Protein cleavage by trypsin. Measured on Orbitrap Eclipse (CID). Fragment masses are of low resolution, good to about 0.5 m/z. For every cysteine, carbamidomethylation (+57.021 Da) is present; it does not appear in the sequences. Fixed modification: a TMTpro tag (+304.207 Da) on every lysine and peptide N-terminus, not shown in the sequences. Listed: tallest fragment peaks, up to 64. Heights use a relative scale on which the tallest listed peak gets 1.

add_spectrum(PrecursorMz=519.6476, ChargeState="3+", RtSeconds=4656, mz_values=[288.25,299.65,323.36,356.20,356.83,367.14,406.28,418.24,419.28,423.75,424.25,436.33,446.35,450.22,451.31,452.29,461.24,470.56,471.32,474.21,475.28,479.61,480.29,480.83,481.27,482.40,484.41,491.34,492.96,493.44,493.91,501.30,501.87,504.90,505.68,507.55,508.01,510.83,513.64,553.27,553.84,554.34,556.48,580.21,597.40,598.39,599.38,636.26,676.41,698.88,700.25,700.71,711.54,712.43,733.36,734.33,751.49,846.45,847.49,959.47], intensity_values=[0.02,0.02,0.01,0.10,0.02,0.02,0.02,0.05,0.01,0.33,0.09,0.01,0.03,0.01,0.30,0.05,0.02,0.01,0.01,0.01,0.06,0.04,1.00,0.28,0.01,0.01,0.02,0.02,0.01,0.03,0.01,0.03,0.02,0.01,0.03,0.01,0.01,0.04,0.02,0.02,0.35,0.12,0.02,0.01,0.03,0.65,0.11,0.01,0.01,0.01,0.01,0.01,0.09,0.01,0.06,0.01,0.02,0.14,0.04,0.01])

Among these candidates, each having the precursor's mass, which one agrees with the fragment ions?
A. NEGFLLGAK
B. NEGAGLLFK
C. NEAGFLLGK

NEGAGLLFK, listed as B. Matched b and y ions by option: 3 for A, 11 for B and 6 for C.

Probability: 99%
Fragment assignments: 451.31 [y1 +K]; 598.39 [y2 +F]; 299.65 [y2 2+]; 711.54 [y3 +L]; 356.20 [y3 2+]; 733.36 [b5]; 846.45 [b6 +L]; 423.75 [b6 2+]; 480.29 [b7 2+ +L]; 553.84 [b8 2+ +F]; 513.64 [precursor-H2O 3+]; 452.29 [y1 M+1]; 599.38 [y2 M+1]; 712.43 [y3 M+1]; 734.33 [b5 M+1]; 847.49 [b6 M+1]